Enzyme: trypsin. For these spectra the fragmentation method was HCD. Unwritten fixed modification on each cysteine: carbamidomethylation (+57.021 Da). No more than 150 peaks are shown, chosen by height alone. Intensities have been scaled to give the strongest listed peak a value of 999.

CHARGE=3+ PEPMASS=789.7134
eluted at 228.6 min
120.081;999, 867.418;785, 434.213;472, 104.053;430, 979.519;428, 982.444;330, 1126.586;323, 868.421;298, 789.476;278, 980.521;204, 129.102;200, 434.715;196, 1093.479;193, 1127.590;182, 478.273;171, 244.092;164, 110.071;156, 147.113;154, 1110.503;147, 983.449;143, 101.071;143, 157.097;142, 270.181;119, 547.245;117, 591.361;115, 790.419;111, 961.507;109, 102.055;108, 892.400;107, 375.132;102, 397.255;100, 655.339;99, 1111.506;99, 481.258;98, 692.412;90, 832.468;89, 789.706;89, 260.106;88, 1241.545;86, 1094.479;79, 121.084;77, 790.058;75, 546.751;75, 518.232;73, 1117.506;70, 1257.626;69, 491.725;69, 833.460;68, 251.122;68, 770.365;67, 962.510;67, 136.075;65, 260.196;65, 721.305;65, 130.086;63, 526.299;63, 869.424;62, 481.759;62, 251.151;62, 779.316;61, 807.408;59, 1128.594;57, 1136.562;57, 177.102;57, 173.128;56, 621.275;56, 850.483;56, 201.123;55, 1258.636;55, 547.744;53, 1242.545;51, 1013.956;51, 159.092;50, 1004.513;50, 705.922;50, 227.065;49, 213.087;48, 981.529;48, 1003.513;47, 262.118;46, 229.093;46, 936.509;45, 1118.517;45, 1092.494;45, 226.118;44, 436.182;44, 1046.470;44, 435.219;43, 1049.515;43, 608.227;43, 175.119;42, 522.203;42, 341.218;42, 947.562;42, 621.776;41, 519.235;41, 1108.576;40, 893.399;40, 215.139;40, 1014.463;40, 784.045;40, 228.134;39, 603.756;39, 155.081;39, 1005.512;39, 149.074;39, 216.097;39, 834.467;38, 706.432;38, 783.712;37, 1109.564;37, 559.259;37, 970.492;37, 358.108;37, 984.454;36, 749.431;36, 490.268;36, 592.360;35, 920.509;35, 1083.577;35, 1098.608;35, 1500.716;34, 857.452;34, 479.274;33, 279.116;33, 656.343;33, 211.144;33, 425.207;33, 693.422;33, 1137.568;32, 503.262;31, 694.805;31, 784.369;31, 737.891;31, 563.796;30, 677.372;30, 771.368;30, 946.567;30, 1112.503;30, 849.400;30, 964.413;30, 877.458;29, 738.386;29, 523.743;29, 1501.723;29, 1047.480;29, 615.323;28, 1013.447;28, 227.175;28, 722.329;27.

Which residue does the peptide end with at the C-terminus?
Lysine, i.e. K.

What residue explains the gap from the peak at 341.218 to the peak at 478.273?
Spacing 137.055 -> histidine (H), residue mass 137.059.

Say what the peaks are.
147.113: y1 +K
260.196: y2 +L
397.255: y3 +H
526.299: y4 +E
655.339: y5 +E
770.365: y6 +D
867.418: y7 +P
434.213: y7(2+)
982.444: y8 +D
491.725: y8(2+)
1110.503: y9 +Q
1241.545: y10 +M
621.275: y10(2+)
694.805: y11(2+) +F
1013.956: y17(2+)
157.097: b1 +[Carbamyl]-I
270.181: b2 +L
341.218: b3 +A
478.273: b4 +H
591.361: b5 +L
692.412: b6 +T
749.431: b7 +G
850.483: b8 +T
979.519: b9 +E
490.268: b9(2+)
1126.586: b10 +F
563.796: b10(2+)
1257.626: b11 +M
1500.716: b13 +QD
130.086: y1-17
849.400: y7-18
425.207: y7-18(2+)
1092.494: y9-18
1093.479: y9-17
546.751: y9-18(2+)
547.245: y9-17(2+)
832.468: b8-18
961.507: b9-18
481.258: b9-18(2+)
1108.576: b10-18
129.102: a1
783.712: parent-18(3+)
213.087: internal DP
215.139: internal LT
216.097: internal QD-28
244.092: internal QD
251.122: internal FM-28
251.151: internal HL
260.106: internal MQ
279.116: internal FM
375.132: internal MQD
522.203: internal FMQD
608.227: internal PDEEH
101.071: immonium Q
102.055: immonium E
104.053: immonium M
110.071: immonium H
120.081: immonium F
121.084: immonium F M+1
434.715: y7(2+) M+1
435.219: y7(2+) M+2
479.274: b4 M+1
481.759: b9-18(2+) M+1
547.744: y9-17(2+) M+1
592.360: b5 M+1
621.776: y10(2+) M+1
656.343: y5 M+1
693.422: b6 M+1
771.368: y6 M+1
784.045: parent-18(3+) M+1
868.421: y7 M+1
869.424: y7 M+2
962.510: b9-18 M+1
980.521: b9 M+1
981.529: b9 M+2
983.449: y8 M+1
984.454: y8 M+2
1014.463: y17(2+) M+1
1094.479: y9-17 M+1
1111.506: y9 M+1
1112.503: y9 M+2
1127.590: b10 M+1
1128.594: b10 M+2
1242.545: y10 M+1
1258.636: b11 M+1
1501.723: b13 M+1

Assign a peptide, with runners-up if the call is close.
[Carbamyl]-ILAHLTGTEFMQDPDEEHLK
Match probability: 99%
Competing matches: nothing close

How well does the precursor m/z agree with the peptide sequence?
The m/z should be 789.7144 in theory, so the error is -1.2 ppm.

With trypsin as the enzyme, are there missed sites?
It has none.

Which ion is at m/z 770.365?
What appears at m/z 770.365 is y6, namely the last 6 residues (DEEHLK), charge 1+.

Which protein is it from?
PDZ and LIM domain protein 7 (PDLIM7, Q9NR12), residues 169 to 188.